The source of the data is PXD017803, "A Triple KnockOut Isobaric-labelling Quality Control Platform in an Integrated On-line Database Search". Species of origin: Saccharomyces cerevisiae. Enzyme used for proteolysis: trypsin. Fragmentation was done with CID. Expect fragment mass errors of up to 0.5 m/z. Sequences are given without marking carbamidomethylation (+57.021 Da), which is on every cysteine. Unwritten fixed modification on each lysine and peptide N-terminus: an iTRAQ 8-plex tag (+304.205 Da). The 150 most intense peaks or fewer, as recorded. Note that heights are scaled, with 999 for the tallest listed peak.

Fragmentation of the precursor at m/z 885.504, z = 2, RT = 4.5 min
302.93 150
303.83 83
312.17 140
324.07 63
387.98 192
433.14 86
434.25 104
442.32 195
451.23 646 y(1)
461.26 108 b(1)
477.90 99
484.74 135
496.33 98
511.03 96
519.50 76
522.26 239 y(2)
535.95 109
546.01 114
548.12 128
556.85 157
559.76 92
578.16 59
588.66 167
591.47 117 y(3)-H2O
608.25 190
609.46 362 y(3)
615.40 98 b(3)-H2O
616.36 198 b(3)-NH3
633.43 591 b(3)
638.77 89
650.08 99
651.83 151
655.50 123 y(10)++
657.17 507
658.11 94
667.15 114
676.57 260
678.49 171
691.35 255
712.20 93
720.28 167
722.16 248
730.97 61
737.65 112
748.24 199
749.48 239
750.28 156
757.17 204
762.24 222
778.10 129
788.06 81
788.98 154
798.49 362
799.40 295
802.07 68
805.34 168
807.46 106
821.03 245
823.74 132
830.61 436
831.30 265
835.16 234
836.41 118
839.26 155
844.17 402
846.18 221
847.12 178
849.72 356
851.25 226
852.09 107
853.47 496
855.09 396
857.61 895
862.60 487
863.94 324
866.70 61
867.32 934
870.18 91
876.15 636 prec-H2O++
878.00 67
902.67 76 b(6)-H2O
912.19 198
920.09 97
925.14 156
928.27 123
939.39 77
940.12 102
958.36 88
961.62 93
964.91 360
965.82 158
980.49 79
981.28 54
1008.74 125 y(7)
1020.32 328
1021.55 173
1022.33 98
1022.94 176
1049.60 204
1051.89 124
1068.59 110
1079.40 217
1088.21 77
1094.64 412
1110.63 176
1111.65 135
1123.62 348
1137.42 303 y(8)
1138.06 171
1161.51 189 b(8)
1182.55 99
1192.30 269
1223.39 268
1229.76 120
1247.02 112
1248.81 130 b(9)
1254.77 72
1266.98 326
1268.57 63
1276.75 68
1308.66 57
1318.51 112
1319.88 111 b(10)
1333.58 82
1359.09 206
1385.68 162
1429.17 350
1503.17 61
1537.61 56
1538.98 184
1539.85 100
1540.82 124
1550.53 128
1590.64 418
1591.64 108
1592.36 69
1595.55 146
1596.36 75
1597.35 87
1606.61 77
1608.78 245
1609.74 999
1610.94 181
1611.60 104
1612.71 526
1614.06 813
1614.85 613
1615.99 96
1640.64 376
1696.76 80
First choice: RGDEASQLSAK [0.90]
Formula: C60[13C]14H128N22[15N]2O25
Calculated monoisotopic mass: 1768.9893 Da
Bond coverage: 6 of 10
Organism: Saccharomyces cerevisiae
Residues the ladder does not order: G2-D3, A5-L8